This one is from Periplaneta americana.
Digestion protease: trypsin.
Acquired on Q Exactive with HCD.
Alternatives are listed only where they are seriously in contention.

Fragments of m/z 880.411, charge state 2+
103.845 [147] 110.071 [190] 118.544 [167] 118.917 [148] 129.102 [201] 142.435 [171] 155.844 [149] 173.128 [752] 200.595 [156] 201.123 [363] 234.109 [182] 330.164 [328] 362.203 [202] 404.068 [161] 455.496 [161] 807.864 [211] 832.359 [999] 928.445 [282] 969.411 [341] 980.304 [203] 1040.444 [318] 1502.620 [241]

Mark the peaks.
234.109 -> y2 +SQ | 362.203 -> y3 +K | 832.359 -> y7 | 969.411 -> y8 +H | 1040.444 -> y9 +A | 201.123 -> b2 +SI | 330.164 -> b3 +E | 928.445 -> b8 | 173.128 -> a2 | 110.071 -> immonium H

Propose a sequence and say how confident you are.
1) SIEYNLAHPEEDKSQ: near certain, 99%